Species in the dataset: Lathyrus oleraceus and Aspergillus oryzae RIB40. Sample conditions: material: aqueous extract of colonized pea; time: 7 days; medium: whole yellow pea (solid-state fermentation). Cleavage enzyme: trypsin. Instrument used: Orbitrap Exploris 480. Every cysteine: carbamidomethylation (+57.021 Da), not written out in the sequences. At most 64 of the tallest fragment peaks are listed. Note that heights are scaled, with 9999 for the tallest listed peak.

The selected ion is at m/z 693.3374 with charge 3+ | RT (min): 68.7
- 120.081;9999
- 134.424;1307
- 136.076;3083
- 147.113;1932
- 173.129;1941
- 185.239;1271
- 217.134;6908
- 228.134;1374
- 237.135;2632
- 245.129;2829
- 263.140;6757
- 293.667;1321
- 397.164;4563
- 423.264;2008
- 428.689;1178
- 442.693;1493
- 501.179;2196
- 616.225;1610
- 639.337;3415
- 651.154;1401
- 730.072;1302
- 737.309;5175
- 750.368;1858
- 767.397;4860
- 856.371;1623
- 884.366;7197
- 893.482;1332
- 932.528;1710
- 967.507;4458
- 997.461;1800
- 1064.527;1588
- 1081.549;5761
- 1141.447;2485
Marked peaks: y1 (147.113), y3 (423.264), y5 (639.337), y6 (767.397), y8 (967.507), y9 (1081.549), b2 (237.135), b3 (397.164), b7 (737.309), b8 (884.366), b8++ (442.693), b9 (997.461), y6-NH3 (750.368), y9-NH3 (1064.527), internal-IN (228.134), imm. F (120.081), imm. Y (136.076)
Peptide: VHCPGADFINSLQTDYLK (99%)
Mods: only the fixed ones
Monoisotopic mass: 2076.9939 Da
Precursor mass error: -1.7 ppm
Intensity explained: 63%
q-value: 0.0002
Residues whose order the peaks leave open: V1-H2, P4-D7, S11-L12, T14-D15, Y16-L17